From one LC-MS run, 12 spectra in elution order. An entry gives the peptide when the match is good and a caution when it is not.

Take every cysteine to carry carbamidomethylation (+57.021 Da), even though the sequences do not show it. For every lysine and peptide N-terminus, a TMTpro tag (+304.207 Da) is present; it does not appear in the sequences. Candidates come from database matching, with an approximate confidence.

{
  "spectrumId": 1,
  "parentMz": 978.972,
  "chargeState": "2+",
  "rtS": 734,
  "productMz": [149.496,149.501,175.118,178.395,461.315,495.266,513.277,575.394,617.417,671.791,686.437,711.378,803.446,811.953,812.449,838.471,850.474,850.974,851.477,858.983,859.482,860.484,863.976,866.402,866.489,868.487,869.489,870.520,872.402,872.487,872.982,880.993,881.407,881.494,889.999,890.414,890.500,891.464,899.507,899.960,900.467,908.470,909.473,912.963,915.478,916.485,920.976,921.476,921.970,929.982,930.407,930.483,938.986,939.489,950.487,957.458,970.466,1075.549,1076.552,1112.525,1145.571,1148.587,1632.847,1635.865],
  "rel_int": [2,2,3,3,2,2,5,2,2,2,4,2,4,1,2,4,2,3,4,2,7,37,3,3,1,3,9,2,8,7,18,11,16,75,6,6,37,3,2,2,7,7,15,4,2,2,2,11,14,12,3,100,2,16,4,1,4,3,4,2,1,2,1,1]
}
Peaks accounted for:
y1 +R: 175.12
y5: 513.28
y7 +PT: 711.38
y9 +PT: 909.47
b1 +R: 461.32
b2 +R: 617.42
y5-H2O: 495.27
y9-H2O: 891.46
y11-H3PO4: 1075.55
b3-H3PO4: 686.44
b5-H3PO4: 950.49
b7-H3PO4: 1148.59
precursor-H3PO4^2: 929.98
precursor-NH3^2: 970.47
y11-H3PO4+i: 1076.55
Top candidate: RRS[+79.9663]PS[+79.9663]PTPTPGPSR 0.85
Elemental formula: C70[13C]7H132N24[15N]2O29P2
From protein: Histone H3-like centromeric protein A (CENPA, P49450)

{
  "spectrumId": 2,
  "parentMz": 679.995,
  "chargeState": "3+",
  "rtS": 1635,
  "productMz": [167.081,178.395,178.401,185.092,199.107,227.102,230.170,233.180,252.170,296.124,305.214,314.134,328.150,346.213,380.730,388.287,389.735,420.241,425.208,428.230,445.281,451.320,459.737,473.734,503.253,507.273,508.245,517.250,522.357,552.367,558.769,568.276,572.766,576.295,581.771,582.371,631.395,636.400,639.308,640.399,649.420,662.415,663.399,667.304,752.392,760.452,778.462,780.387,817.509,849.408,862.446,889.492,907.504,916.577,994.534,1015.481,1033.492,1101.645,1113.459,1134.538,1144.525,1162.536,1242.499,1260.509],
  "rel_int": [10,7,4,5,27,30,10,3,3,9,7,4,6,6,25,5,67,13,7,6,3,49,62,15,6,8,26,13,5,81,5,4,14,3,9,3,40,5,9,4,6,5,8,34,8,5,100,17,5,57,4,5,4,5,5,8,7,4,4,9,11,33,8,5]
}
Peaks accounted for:
y1 +K: 451.32
y2 +T: 552.37
y4 +PE: 778.46
y4^2: 389.74
y5 +E: 907.50
y6 +S: 994.53
b1 +D: 420.24
b2 +S: 507.27
b3 +C: 667.30
b4 +I: 780.39
b8: 1260.51
y3-H2O: 663.40
y4-H2O: 760.45
y4-H2O^2: 380.73
y5-H2O: 889.49
b5-H3PO4: 849.41
b7-H3PO4: 1033.49
b7-H2O: 1113.46
b8-H3PO4: 1162.54
b8-H2O: 1242.50
a3: 639.31
a4: 752.39
internal-PS-H2O: 167.08
internal-PS: 185.09
internal-EP-CO: 199.11
internal-EP: 227.10
internal-PSE-H2O: 296.12
internal-PSE: 314.13
internal-PET: 328.15
cleaved tag: 305.21
Top candidate: DSCIS[+79.9663]PSEPETK 0.99
Elemental formula: C70[13C]14H139N16[15N]4O33PS
From protein: E3 ubiquitin-protein ligase DTX3L (DTX3L, Q8TDB6)

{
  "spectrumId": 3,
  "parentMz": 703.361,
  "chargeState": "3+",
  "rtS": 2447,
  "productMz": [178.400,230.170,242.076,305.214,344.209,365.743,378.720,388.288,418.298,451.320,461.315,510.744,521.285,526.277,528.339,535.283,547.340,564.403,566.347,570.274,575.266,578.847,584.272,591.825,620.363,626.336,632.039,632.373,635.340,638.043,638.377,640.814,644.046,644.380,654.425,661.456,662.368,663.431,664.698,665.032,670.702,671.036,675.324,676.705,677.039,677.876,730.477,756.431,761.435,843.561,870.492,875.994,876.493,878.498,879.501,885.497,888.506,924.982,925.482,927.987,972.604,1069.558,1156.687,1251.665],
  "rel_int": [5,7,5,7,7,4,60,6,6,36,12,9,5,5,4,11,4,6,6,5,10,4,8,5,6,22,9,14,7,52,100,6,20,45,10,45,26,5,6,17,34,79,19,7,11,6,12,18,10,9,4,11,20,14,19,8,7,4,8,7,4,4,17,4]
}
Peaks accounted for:
y1 +K: 451.32
y2 +I: 564.40
y3 +P: 661.46
b1 +R: 461.32
b3^2 +PE: 344.21
b7^2: 584.27
b8^2 +I: 640.81
y4-H3PO4: 730.48
y4-H3PO4^2: 365.74
y5-H3PO4: 843.56
y6-H3PO4: 972.60
y8-H3PO4: 1156.69
y8-H3PO4^2: 578.85
b4-H3PO4: 756.43
b4-H3PO4^2: 378.72
b6-H2O^2: 510.74
b7-H3PO4: 1069.56
b7-H3PO4^2: 535.28
b7-H2O^2: 575.27
b8-H3PO4^2: 591.83
b9-H3PO4^2: 675.32
precursor-H3PO4^3: 670.70
cleaved tag: 305.21
precursor-H3PO4^3+i: 671.04
Top candidate: RPES[+79.9663]PSEIS[+79.9663]PIK 0.99
Elemental formula: C74[13C]14H150N18[15N]4O32P2
From protein: Wings apart-like protein homolog (WAPL, Q7Z5K2)

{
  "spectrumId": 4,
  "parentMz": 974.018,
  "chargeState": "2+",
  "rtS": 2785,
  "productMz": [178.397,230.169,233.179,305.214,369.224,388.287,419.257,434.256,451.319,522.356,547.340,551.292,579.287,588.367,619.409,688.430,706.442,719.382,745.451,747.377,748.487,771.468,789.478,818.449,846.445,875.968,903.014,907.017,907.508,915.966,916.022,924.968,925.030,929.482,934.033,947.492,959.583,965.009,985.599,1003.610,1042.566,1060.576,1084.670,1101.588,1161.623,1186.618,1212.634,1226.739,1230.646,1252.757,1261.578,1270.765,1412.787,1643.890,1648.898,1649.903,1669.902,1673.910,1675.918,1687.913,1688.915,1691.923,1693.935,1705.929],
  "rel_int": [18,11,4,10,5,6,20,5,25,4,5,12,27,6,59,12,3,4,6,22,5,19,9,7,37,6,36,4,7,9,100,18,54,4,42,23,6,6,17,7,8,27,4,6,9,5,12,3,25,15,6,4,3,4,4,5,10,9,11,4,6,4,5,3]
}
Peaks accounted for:
y1 +K: 451.32
y2 +A: 522.36
y3 +P: 619.41
y7: 1101.59
y7^2: 551.29
b1 +N: 419.26
b2 +C: 579.29
b4 +PA: 747.38
b5 +V: 846.45
b6 +T: 947.49
b7 +L: 1060.58
b8 +T: 1161.62
y4-H3PO4: 688.43
y5-H3PO4: 789.48
y7-H3PO4: 1003.61
y10-H3PO4: 1270.77
b6-H2O: 929.48
b7-H2O: 1042.57
b9-H3PO4: 1230.65
a4: 719.38
a5: 818.45
precursor-H3PO4^2: 925.03
precursor-H2O^2: 965.01
cleaved tag: 305.21
Top candidate: NCPAVTLTS[+79.9663]PAK 0.98
Elemental formula: C69[13C]14H142N17[15N]4O27PS
From protein: Transcription factor 20 (TCF20, Q9UGU0)

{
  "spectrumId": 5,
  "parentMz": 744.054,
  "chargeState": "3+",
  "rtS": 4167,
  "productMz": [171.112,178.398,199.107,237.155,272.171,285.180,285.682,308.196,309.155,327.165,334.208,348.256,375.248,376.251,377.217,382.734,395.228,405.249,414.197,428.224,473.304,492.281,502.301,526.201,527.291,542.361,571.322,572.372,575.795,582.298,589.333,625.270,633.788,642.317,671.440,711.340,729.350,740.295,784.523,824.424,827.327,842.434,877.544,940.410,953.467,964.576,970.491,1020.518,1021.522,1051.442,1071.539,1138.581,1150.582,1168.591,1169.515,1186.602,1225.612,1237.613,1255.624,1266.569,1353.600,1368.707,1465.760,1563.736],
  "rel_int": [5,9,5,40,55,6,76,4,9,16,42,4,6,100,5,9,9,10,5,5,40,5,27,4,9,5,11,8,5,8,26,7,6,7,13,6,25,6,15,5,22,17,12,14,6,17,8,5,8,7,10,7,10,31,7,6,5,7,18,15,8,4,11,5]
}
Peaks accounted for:
y2 +PR: 272.17
y4 +SS[+79.9663]: 526.20
y5 +V: 625.27
y6 +D: 740.30
y7 +S: 827.33
y8 +L: 940.41
y10 +TQ: 1169.52
y11 +P: 1266.57
y11^2: 633.79
y12 +S: 1353.60
y14 +PI: 1563.74
b1 +A: 376.25
b2 +P: 473.30
b6: 877.54
b7 +S: 964.58
y4-H3PO4: 428.22
y5-H3PO4: 527.29
y6-H3PO4: 642.32
y7-H3PO4: 729.35
y8-H3PO4: 842.43
y9-H3PO4: 970.49
y9-NH3: 1051.44
y10-H3PO4: 1071.54
y11-H3PO4: 1168.59
y12-H3PO4: 1255.62
y13-H3PO4: 1368.71
y14-H3PO4: 1465.76
a1: 348.26
a3: 542.36
internal-PT-CO: 171.11
internal-PT: 199.11
internal-PPI: 308.20
internal-PTQ-H2O: 309.16
internal-PTQ: 327.17
internal-PPIS: 395.23
internal-PPPI: 405.25
internal-SPTQ: 414.20
internal-PPPIS: 492.28
internal-PPPPI: 502.30
internal-PPPPIS: 589.33
Top candidate: APPPPISPTQLSDVSS[+79.9663]PR 0.90; or APPPPISPTQLSDVS[+79.9663]SPR 0.05
Elemental formula: C89[13C]7H158N23[15N]2O33P
From protein: Ankycorbin (RAI14, Q9P0K7)

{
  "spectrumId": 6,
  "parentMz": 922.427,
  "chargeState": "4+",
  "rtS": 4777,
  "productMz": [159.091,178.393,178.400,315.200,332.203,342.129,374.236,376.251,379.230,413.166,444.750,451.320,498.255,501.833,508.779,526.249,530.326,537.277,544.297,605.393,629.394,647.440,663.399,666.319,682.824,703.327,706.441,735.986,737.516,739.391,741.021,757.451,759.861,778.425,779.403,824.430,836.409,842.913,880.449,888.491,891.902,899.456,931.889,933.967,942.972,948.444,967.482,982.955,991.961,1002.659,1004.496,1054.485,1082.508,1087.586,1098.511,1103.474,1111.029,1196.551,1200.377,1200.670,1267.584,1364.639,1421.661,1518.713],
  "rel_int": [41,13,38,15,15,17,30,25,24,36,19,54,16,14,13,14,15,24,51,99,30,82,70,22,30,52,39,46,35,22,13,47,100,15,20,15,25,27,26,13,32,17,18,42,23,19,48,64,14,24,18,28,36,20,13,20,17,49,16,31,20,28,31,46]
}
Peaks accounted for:
y4: 537.28
y5 +E: 666.32
y6 +L: 779.40
y7 +T: 880.45
y8 +S: 967.48
y9 +D: 1082.51
y10 +N: 1196.55
y11 +A: 1267.58
y12 +P: 1364.64
y12^2: 682.82
y13 +G: 1421.66
y14 +P: 1518.71
y14^2: 759.86
b13^2: 891.90
b14^2 +L: 948.44
b15^2 +S: 991.96
b13-H3PO4^2: 842.91
b14-H3PO4^2: 899.46
b15-H3PO4^2: 942.97
b15-H2O^2: 982.96
immonium W: 159.09
Top candidate: S[+79.9663]PTTSPIYHNGQDLSWPGPANDSTLEAQYR 0.80

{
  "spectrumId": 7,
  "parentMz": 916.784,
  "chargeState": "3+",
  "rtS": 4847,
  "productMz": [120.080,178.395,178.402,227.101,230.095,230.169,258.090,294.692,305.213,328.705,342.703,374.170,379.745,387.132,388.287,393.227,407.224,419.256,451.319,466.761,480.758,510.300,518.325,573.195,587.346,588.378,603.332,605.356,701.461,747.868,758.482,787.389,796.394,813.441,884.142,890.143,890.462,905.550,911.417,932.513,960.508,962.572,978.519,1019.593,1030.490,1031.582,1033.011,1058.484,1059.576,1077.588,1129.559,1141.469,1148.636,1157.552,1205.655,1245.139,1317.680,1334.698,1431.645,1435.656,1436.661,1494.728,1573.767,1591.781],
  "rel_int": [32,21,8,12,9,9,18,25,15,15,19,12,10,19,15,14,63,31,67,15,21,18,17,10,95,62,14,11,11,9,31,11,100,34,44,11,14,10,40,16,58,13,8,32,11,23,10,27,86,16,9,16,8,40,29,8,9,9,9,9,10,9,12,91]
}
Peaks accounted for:
y1 +K: 451.32
y2 +H: 588.38
y2^2: 294.69
y3 +L: 701.46
y4 +G: 758.48
y4^2: 379.75
y5 +F: 905.55
y6 +G: 962.57
y7 +G: 1019.59
y7^2: 510.30
y8 +E: 1148.64
y9 +G: 1205.66
y9^2: 603.33
y10 +E: 1334.70
y11 +C: 1494.73
y11^2: 747.87
y12 +P: 1591.78
y12^2: 796.39
b1 +N: 419.26
b2 +V: 518.33
b5 +S[+79.9663]PE: 911.42
b6 +F: 1058.48
b7 +V: 1157.55
y10-NH3: 1317.68
y12-H2O: 1573.77
y12-H2O^2: 787.39
b3-H3PO4: 587.35
b5-H3PO4: 813.44
b6-H3PO4: 960.51
b7-H3PO4: 1059.58
a6: 1030.49
a7: 1129.56
internal-PE: 227.10
internal-PC-CO: 230.10
internal-PC: 258.09
internal-PEF: 374.17
internal-PCE: 387.13
internal-PCEGE: 573.20
immonium F: 120.08
cleaved tag: 305.21
Top candidate: NVS[+79.9663]PEFVPCEGEGGFGLHK 0.99
Elemental formula: C107[13C]14H185N26[15N]4O38PS
From protein: Centrosomal protein of 152 kDa (CEP152, O94986)

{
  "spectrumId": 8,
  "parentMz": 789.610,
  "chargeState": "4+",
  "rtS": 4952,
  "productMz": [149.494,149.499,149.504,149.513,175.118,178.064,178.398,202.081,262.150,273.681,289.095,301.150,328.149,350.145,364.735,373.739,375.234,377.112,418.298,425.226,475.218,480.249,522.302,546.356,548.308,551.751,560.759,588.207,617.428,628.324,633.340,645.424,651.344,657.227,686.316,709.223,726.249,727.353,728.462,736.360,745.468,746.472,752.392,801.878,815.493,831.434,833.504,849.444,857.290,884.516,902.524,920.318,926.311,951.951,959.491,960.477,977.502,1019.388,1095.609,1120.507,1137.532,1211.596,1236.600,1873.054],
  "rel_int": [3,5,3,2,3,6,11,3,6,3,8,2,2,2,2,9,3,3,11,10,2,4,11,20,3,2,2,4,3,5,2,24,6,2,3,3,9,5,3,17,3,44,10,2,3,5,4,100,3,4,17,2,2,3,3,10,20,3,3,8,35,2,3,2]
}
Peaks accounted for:
y1 +R: 175.12
y2 +S: 262.15
y3 +I: 375.23
y4 +F: 522.30
y5 +E: 651.34
y6 +T: 752.39
y7 +P: 849.44
y7^2: 425.23
y8 +Q: 977.50
y9 +C: 1137.53
y10 +V: 1236.60
b1 +L: 418.30
b2 +Q: 546.36
b3 +V: 645.42
b4 +T: 746.47
b5 +S: 833.50
b8 +S[+79.9663]PN: 1211.60
y5-H2O: 633.34
y7-H2O: 831.43
y8-H2O: 959.49
y8-NH3: 960.48
y8-H2O^2: 480.25
y9-NH3: 1120.51
y9-NH3^2: 560.76
b4-H2O: 728.46
b5-H2O: 815.49
b6-H3PO4: 902.52
a3: 617.43
internal-SN: 202.08
internal-CQ: 289.10
internal-SNV: 301.15
internal-PTE: 328.15
internal-CTD: 377.11
internal-PTEF: 475.22
internal-PNCTD: 588.21
Top candidate: LQVTSS[+79.9663]PNCTDMSNVCQPTEFISR 0.98
Elemental formula: C121[13C]7H209N34[15N]2O48PS3
From protein: Aryl hydrocarbon receptor nuclear translocator (ARNT, P27540)

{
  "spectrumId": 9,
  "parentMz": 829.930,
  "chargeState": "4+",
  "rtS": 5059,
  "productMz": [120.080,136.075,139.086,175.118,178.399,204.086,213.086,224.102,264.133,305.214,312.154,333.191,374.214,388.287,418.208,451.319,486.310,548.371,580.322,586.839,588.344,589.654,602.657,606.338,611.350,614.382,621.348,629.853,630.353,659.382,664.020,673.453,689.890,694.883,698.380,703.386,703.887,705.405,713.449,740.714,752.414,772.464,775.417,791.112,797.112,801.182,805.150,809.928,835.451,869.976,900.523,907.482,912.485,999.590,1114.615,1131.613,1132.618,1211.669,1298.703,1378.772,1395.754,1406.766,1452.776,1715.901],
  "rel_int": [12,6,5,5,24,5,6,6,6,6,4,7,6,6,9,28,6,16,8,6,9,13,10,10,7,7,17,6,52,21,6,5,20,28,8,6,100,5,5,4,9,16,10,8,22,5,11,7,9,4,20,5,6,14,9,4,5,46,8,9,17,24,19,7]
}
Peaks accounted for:
y1 +R: 175.12
y3 +AQ: 374.21
y5 +TL: 588.34
y6 +A: 659.38
y7 +L: 772.46
y8 +Q: 900.52
y9 +V: 999.59
y10 +D: 1114.62
y11 +P: 1211.67
y11^2: 606.34
y12 +S: 1298.70
y13 +P: 1395.75
y13^2: 698.38
y14 +G: 1452.78
y15^2 +P: 775.42
b8^2: 586.84
b9^2 +S: 630.35
b10 +F: 1406.77
b10^2: 703.89
b11^2 +P: 752.41
y16-H3PO4^2: 809.93
y17-H3PO4: 1715.90
b9-H2O^2: 621.35
b10-H2O^2: 694.88
b13-H3PO4^2: 835.45
b15-H3PO4^2: 912.49
a10: 1378.77
internal-PD: 213.09
internal-PDV: 312.15
immonium F: 120.08
cleaved tag: 305.21
Top candidate: LRPQSAQSSFPPS[+79.9663]PGPSPDVQLATLAQR 0.99
Elemental formula: C136[13C]7H232N39[15N]2O47P
From protein: Lipid droplet-regulating VLDL assembly factor AUP1 (AUP1, Q9Y679)

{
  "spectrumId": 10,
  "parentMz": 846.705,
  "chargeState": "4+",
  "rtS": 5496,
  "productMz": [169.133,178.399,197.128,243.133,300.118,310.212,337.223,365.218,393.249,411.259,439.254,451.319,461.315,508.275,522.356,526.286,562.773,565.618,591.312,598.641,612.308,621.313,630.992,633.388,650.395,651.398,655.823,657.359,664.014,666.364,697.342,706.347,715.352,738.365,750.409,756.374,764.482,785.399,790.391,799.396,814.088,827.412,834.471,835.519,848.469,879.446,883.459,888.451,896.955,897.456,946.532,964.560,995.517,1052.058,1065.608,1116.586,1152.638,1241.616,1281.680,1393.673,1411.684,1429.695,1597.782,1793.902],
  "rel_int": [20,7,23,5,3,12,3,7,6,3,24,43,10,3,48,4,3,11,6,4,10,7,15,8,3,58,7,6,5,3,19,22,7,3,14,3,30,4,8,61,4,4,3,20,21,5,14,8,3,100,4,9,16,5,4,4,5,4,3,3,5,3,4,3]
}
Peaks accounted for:
y1 +K: 451.32
y2 +A: 522.36
y3 +E: 651.40
y4 +I: 764.48
y5 +A: 835.52
y6 +E: 964.56
y7 +T: 1065.61
y8 +S: 1152.64
y9 +E: 1281.68
b1 +R: 461.32
b8: 1241.62
b8^2: 621.31
b10 +ST: 1429.70
b10^2: 715.35
b12 +PA: 1597.78
b12^2: 799.40
b14 +PV: 1793.90
b14^2: 897.46
b16^2 +PV: 995.52
b17^2 +I: 1052.06
b18^2 +E: 1116.59
y3-H2O: 633.39
b7-H2O^2: 562.77
b8-H2O^2: 612.31
b9-H2O^2: 655.82
b10-H2O: 1411.68
b10-H3PO4^2: 666.36
b10-H2O^2: 706.35
b12-H3PO4^2: 750.41
b12-H2O^2: 790.39
b14-H3PO4^2: 848.47
b14-H2O^2: 888.45
b16-H3PO4^2: 946.53
internal-PV-CO: 169.13
internal-PV: 197.13
internal-IE: 243.13
internal-PVI: 310.21
internal-PAPV: 365.22
internal-PVPV: 393.25
internal-PVIE: 439.25
internal-PVIES: 526.29
Top candidate: RPSTS[+79.9663]QTVSTPAPVPVIESTEAIEAK 0.35; or RPSTSQT[+79.9663]VSTPAPVPVIESTEAIEAK 0.30; or RPS[+79.9663]TSQTVSTPAPVPVIESTEAIEAK 0.20; or RPST[+79.9663]SQTVSTPAPVPVIESTEAIEAK 0.10
From protein: Nucleoprotein TPR (TPR, P12270)

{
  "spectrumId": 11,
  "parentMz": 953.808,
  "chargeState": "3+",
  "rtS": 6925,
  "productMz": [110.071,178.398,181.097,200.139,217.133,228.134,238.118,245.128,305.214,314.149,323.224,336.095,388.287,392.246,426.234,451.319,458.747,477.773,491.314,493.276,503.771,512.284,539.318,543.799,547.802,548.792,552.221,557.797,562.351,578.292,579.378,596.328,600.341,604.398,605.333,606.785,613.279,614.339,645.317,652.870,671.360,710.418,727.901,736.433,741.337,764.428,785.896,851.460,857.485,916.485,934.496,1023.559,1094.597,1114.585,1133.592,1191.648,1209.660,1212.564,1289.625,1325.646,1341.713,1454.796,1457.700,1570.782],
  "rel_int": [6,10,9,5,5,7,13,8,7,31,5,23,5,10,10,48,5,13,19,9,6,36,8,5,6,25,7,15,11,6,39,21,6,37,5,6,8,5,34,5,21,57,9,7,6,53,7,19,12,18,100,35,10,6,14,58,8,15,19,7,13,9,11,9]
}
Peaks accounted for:
y1 +K: 451.32
y2 +Q: 579.38
y3 +M: 710.42
y4 +F: 857.49
y5^2 +P: 477.77
y8 +PAS[+79.9663]: 1289.63
y8^2: 645.32
b1 +S: 392.25
b2 +V: 491.31
b3 +L: 604.40
b4 +C: 764.43
b5 +S: 851.46
b10: 1457.70
b11 +I: 1570.78
y2-NH3: 562.35
y6-H3PO4: 1023.56
y6-H3PO4^2: 512.28
y7-H3PO4: 1094.60
y7-H3PO4^2: 547.80
y8-H3PO4: 1191.65
y8-H3PO4^2: 596.33
y9-H3PO4^2: 652.87
b6-H3PO4: 934.50
b8-H2O: 1212.56
b9-H2O: 1325.65
a4: 736.43
internal-IN-CO: 200.14
internal-PF-CO: 217.13
internal-IN: 228.13
internal-PF: 245.13
internal-PAS[+79.9663]: 336.10
internal-PTIN: 426.23
internal-PTINI: 539.32
cleaved tag: 305.21
Top candidate: SVLCST[+79.9663]PTINIPAS[+79.9663]PFMQK 0.98
Elemental formula: C108[13C]14H203N25[15N]4O40P2S2
From protein: Lymphokine-activated killer T-cell-originated protein kinase (PBK, Q96KB5)

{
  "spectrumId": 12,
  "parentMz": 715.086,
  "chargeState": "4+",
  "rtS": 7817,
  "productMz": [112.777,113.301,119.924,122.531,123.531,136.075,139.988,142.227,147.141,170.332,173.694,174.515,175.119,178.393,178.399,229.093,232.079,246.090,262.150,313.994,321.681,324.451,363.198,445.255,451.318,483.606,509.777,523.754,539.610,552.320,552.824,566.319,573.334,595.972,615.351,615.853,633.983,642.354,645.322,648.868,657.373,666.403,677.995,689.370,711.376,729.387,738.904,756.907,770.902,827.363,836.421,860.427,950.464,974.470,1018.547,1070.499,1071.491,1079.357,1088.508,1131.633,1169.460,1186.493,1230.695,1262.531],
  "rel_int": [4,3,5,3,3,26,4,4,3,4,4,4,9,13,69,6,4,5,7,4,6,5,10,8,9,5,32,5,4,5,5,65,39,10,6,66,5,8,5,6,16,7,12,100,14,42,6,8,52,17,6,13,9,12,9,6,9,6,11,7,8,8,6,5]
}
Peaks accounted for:
y1 +R: 175.12
y2 +S: 262.15
y3 +T: 363.20
y5 +PL: 573.33
y7 +SS[+79.9663]: 827.36
y10 +NNM: 1186.49
b5^2: 445.26
b6 +E: 1018.55
b6^2: 509.78
b7 +I: 1131.63
b7^2: 566.32
b8 +V: 1230.70
b8^2: 615.85
b9^2 +M[+15.9949]: 689.37
b10^2 +Y: 770.90
b11^2 +M: 836.42
b13^2 +NN: 950.46
y6-H3PO4: 642.35
y6-H3PO4^2: 321.68
y7-H3PO4: 729.39
y8-H3PO4: 860.43
y9-H3PO4: 974.47
y10-H3PO4: 1088.51
y10-NH3: 1169.46
internal-NN: 229.09
internal-MN: 246.09
immonium Y: 136.08
Top candidate: RDLAEEIVM[+15.9949]YMNNMSS[+79.9663]PLTSR 0.99
Elemental formula: C110[13C]7H195N30[15N]2O42PS3
From protein: C-myc promoter-binding protein (DENND4A, Q7Z401)

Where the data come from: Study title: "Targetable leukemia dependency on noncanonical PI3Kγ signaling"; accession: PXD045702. Material from Homo sapiens was analysed. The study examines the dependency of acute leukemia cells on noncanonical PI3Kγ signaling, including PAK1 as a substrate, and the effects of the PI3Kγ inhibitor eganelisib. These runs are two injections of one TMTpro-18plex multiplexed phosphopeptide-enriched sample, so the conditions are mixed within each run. The sample: extract: phosphopeptide enrichment (Fe-NTA). Enzymatic digestion was performed using trypsin. Mass spectrometer Orbitrap Fusion Lumos, fragmentation HCD.